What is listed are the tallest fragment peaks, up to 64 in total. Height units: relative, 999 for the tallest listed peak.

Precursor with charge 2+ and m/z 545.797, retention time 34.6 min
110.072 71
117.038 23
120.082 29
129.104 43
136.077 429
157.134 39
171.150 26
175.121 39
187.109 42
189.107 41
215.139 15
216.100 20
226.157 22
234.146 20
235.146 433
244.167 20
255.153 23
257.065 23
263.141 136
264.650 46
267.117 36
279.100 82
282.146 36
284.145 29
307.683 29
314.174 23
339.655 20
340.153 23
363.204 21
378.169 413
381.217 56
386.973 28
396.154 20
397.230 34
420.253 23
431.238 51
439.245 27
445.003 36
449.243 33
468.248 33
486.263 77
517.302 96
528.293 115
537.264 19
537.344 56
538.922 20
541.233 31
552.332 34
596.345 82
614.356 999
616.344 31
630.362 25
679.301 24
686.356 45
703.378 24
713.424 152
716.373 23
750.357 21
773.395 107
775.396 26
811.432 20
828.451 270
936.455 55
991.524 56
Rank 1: VYDVPPSVSK (confident)
PTMs: none; Chemical formula: C50H79N11O16; Calculated monoisotopic mass: 1089.5706 Da; Share of listed intensity explained: 69%; Bonds covered: 7 of 9; Taxon: Homo sapiens; Measured neutral mass: 1089.579 Da; Residues the ladder does not order: S7-V8, S9-K10
Fragment matches:
y1-H2O: 129.104
Imm-Y: 136.077
internal-SV: 187.109
y2: 234.146
a2: 235.146
b2: 263.141
internal-YD: 279.100
internal-PPS: 282.146
y6^2: 307.683
b3: 378.169
internal-VPPS: 381.217
y4: 420.253
internal-PPSVS: 468.248
y5: 517.302
y6-H2O: 596.345
y6: 614.356
y7: 713.424
y8-NH3: 811.432
y8: 828.451
y9: 991.524

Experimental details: Sample origin: Homo sapiens. Dissociation method: HCD.